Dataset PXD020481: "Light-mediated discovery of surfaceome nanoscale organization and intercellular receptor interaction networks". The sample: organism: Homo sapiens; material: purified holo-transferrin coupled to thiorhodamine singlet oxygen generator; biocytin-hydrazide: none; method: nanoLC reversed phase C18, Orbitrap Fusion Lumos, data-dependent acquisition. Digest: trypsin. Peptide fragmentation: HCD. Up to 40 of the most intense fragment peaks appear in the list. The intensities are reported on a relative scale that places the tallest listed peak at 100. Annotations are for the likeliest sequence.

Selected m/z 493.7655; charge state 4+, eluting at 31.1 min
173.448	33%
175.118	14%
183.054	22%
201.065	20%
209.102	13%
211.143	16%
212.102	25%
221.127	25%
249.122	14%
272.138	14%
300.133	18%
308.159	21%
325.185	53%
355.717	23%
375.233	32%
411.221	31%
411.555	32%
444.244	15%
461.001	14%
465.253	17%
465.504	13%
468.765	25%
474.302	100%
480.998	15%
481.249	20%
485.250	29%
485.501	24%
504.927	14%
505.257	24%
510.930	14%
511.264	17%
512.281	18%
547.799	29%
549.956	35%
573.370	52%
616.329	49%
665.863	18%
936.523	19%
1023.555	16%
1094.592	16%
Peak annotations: y1 +R (175.118), y3 +VT (375.233), y4 +V (474.302), y5 +V (573.370), y6++ +H (355.717), y8 +PE (936.523), y8++ (468.765), y9 +S (1023.555), y9++ (512.281), y10 +A (1094.592), y10++ (547.799), y11++ +H (616.329), y11+++ (411.221), y12++ +V (665.863), y12+++ (444.244), y14+++ +VW[Dioxidation] (549.956), y16++++ +PL (465.253), b2 +NP (212.102), b3 +L (325.185), b3-NH3 (308.159), internal HA (209.102), internal PL (211.143), y11+++ iso1 (411.555), y16++++ iso1 (465.504)
ID: NPLVW[Dioxidation]VHASPEHVVVTR - 90%
PTMs: dioxidation on W5
Calculated monoisotopic mass: 1971.0326 Da
Error: +0.1 ppm
Matched intensity: 68%
Backbone bonds with an ion: 13 of 16
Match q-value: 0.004
Protein: Inter-alpha-trypsin inhibitor heavy chain H4 (ITIH4, Q14624)
Residues whose order the peaks leave open: V4-W5, P10-E11, V15-T16